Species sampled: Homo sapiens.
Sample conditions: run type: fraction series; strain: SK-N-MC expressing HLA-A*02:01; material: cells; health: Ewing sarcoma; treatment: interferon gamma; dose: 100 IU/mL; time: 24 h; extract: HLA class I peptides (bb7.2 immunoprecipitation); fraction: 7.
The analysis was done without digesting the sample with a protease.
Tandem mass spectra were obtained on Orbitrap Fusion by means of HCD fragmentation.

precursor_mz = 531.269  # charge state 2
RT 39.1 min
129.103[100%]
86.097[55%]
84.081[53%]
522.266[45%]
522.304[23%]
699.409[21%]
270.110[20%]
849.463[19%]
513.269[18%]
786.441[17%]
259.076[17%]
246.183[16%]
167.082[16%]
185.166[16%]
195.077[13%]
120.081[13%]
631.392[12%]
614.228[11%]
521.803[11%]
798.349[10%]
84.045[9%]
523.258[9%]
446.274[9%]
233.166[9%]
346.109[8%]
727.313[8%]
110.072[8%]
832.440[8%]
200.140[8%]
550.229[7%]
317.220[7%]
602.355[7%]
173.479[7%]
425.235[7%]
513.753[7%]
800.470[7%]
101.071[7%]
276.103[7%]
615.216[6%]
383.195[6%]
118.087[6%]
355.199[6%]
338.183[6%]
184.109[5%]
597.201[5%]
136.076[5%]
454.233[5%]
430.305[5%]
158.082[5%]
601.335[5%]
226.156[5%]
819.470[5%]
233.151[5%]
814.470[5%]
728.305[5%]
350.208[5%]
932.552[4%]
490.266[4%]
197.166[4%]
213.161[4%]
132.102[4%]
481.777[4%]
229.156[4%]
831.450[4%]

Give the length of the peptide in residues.
10 residues.

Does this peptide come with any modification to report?
Yes, report oxidation on M2.

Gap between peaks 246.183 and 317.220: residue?
A difference of 71.037 is observed; it matches alanine (A), residue mass 71.037.

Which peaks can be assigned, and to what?
84.045: imm(Q-NH3), 84.081: imm(K-NH3), 86.097: imm(L/I), 101.071: a1, 118.087: y1, 229.156: y2-NH3, 246.183: y2, 259.076: b2-NH3, 270.110: PGD internal, 276.103: b2, 317.220: y3, 346.109: b3-NH3, 350.208: y7^2, 383.195: PGDL internal, 430.305: y4, 454.233: PGDLA internal, 522.266: precursor-H2O^2, 602.355: y6, 614.228: b6-H2O, 615.216: b6-NH3, 699.409: y7, 727.313: b7-H2O, 786.441: y8, 798.349: b8-H2O

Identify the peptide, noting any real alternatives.
QM[+15.9949]SPGDLAKV
Probability: 0.99

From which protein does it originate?
E3 ubiquitin-protein ligase LRSAM1 (LRSAM1, Q6UWE0), residues 602 to 611.

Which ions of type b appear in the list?
b2.

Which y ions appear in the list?
y1, y2, y3, y4, y6, y7 and y8.